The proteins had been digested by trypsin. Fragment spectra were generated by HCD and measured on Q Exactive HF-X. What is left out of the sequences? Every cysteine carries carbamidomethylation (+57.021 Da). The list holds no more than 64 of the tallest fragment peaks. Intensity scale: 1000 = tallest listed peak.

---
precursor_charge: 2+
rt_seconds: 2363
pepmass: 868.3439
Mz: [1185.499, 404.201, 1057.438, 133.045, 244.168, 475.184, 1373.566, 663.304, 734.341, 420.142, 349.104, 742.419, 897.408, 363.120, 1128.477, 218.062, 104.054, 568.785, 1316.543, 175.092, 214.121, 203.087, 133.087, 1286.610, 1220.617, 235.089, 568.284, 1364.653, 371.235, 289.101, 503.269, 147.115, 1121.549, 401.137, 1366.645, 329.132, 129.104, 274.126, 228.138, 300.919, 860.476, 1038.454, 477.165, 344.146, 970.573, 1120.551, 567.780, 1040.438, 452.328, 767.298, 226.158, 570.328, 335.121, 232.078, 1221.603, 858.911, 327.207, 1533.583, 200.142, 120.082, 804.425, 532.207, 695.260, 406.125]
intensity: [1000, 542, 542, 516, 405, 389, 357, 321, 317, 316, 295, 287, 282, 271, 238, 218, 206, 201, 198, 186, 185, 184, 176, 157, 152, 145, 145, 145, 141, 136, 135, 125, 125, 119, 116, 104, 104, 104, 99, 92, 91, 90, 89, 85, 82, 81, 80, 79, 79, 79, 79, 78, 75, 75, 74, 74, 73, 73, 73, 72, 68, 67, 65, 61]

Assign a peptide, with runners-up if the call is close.
MACGMGACYACVCPK
P(correct): 0.99
Could also be: none

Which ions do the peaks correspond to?
147.115 [y1+]; 244.168 [y2+]; 404.201 [y3+]; 503.269 [y4+]; 663.304 [y5+]; 734.341 [y6+]; 897.408 [y7+]; 1057.438 [y8+]; 1128.477 [y9+]; 1185.499 [y10+]; 1316.543 [y11+]; 1373.566 [y12+]; 1533.583 [y13+]; 767.298 [y13++]; 203.087 [b2+]; 363.120 [b3+]; 420.142 [b4+]; 129.104 [y1-H2O+]; 226.158 [y2-H2O+]; 175.092 [a2+]; 335.121 [a3+]; 218.062 [int. CG]; 232.078 [int. AC]; 289.101 [int. ACG]; 349.104 [int. CGM]; 406.125 [int. CGMG]; 104.054 [immonium M]; 133.045 [immonium C(cam)]

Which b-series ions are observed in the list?
b2, b3 and b4.

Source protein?
Dihydroorotate dehydrogenase B (NAD(+)), electron transfer subunit (pyrK, A0AAW8R9R8, Carnobacterium divergens), residues 217 to 231.

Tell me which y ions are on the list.
y1, y2, y3, y4, y5, y6, y7, y8, y9, y10, y11, y12 and y13.